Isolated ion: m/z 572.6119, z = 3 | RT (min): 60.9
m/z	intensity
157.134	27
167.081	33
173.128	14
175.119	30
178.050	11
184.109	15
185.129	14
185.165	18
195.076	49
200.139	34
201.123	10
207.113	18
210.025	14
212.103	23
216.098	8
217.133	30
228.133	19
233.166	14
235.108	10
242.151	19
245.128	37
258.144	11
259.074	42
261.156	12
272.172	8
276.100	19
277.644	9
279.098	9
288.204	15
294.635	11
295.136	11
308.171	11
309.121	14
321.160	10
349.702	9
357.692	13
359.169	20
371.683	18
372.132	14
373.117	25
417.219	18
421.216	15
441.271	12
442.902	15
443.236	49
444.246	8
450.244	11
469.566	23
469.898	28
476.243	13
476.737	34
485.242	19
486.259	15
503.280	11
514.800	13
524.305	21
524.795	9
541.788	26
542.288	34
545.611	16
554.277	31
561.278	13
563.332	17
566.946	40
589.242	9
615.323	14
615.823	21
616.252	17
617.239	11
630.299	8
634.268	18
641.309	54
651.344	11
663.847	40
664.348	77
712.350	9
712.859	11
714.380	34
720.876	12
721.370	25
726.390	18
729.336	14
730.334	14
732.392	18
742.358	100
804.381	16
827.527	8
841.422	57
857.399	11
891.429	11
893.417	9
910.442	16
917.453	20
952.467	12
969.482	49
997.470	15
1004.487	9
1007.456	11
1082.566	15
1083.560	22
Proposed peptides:
* QM(+15.99)NPFIQVTSHQNR | 99%
Modifications: oxidation on M2; Molecular formula: C72H114N24O23S; Theoretical neutral mass: 1714.8209 Da; Cleavages seen: 11 of 13; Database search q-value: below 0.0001; Stretches of unproven order: Q1-M2, Q12-N13
Fragment annotation:
175.12 y1
212.10 b2-CH4SO
259.07 b2-NH3
276.10 b2
277.64 y4++
321.16 y5++
359.17 internal NPF
371.68 y6++
372.13 b3-H2O
373.12 b3-NH3
417.22 y3
421.22 y7++
442.90 y11+++
476.24 y8-H2O++
476.74 y8-NH3++
485.24 y8++
541.79 y9++
542.29 y9++ iso1
554.28 y4
615.32 y10++
615.82 y10++ iso1
616.25 b5-H2O
617.24 b5-NH3
634.27 b5
641.31 y5
663.85 y11++
712.35 y12-NH3++
720.88 y12++
729.34 b6-H2O
742.36 y6
841.42 y7
857.40 b7-H2O
952.47 y8-NH3
969.48 y8
1082.57 y9

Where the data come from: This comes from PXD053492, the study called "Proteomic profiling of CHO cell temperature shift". organism=Cricetulus griseus. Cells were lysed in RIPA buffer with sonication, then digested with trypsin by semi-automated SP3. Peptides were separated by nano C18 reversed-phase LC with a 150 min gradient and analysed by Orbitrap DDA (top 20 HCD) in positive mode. Experimental condition: strain: CHO-K1 (monoclonal antibody producing); material: cells; medium: SFM-II; treatment: 37 °C (no shift). Enzyme: trypsin. Fragmentation: HCD; instrument: Orbitrap Eclipse.